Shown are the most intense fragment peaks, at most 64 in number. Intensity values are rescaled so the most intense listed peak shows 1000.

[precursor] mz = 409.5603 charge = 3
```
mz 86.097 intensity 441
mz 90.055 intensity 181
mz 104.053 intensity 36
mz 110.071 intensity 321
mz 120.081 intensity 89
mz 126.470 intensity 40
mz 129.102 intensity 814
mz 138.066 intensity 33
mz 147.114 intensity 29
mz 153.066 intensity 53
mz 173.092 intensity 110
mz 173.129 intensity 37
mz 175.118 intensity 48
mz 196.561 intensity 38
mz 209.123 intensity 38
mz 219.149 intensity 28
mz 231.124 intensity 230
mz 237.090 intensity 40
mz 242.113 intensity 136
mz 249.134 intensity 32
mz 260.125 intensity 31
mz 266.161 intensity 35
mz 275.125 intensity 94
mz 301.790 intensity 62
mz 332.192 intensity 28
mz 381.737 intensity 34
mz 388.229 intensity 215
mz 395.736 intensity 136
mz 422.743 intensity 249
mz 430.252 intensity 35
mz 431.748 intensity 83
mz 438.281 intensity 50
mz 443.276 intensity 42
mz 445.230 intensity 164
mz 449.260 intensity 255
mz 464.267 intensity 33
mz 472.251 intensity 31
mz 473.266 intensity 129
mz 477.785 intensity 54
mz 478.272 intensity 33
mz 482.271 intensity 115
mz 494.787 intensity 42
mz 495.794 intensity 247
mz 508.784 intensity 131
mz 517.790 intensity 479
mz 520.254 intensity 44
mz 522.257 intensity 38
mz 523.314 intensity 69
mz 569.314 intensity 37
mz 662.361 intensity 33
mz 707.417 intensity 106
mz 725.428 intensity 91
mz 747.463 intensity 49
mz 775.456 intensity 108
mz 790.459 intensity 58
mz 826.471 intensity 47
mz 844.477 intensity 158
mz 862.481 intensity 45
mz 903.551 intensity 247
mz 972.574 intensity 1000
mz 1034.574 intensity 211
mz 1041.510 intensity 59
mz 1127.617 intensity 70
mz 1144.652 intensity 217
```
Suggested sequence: KHTRPGLLSM(ox)A
Confidence in the match: very strong, 99%
Theoretical neutral mass: 1225.6601 Da | Share of listed intensity explained: 43% | Bond coverage: 6 of 10 | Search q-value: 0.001 | Taxon: Sordaria macrospora | Measured neutral mass: 1225.659 Da | Specificity: one end was not made by the enzyme | Residues the ladder does not order: K1-H2, T3-R4, P5-L7
Peak annotations: 86.097: imm. L/I | 90.055: y1 | 104.053: imm. M | 110.071: imm. H | 173.092: y2-64 | 237.090: y2 | 249.134: b2-17 | 260.125: y3-64 | 266.161: b2 | 388.229: p-64(3+) | 395.736: b7(2+) | 443.276: b8-18(2+) | 472.251: y9-18(2+) | 495.794: b9(2+) | 523.314: b4 | 569.314: b10(2+) | 790.459: b7 | 903.551: b8 | 972.574: b9-18 | 1034.574: y10-64

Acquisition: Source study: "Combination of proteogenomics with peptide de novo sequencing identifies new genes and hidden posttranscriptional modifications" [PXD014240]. The sample under study is from Sordaria macrospora. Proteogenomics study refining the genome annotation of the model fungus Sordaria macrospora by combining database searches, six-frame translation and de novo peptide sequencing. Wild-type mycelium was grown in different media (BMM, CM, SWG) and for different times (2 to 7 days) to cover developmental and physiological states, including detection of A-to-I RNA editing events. Sample details: strain: R19027 (wild type); genotype: wild type; genome: PRJNA391581; material: mycelium; time: 7 days; medium: BMM liquid medium; method: trypsin digestion, pH 8. Proteins were cut into peptides with trypsin.